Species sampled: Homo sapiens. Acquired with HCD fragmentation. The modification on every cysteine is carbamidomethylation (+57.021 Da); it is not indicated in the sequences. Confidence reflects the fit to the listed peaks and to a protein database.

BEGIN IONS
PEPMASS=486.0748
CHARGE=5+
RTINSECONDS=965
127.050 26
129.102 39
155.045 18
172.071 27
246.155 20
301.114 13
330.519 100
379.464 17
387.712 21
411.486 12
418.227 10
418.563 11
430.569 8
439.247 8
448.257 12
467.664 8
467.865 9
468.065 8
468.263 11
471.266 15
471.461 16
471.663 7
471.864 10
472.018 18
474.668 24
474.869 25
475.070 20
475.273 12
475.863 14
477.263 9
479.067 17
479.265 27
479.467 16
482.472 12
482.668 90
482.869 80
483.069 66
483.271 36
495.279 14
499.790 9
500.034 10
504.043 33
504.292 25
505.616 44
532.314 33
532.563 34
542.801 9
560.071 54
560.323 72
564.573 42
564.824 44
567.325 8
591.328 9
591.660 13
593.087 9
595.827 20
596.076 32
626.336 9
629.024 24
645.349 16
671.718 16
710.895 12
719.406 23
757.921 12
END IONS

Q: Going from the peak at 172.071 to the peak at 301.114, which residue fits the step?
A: Gap 129.043: glutamate (E), residue mass 129.043.

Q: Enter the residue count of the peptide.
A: Number of residues: 21.

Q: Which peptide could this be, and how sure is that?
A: GNEIKLEKPKGKDSKKERDAR [secure]

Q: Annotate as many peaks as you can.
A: 246.155 = y2, 387.712 = y6(2+), 495.279 = y8(2+), 330.519 = y8(3+), 645.349 = y11(2+), 430.569 = y11(3+), 757.921 = y13(2+), 505.616 = y13(3+), 591.328 = y15(3+), 629.024 = y16(3+), 671.718 = y17(3+), 474.668 = y20(5+), 172.071 = b2, 301.114 = b3, 719.406 = b13(2+), 155.045 = b2-17, 560.323 = b10-18(2+), 710.895 = b13-17(2+), 482.472 = precursor-18(5+), 482.668 = precursor-17(5+), 474.869 = y20(5+) 13C, 475.070 = y20(5+) 13C2, 475.273 = y20(5+) 13C3, 482.869 = precursor-17(5+) 13C, 483.069 = precursor-17(5+) 13C2, 483.271 = precursor-17(5+) 13C3, 591.660 = y15(3+) 13C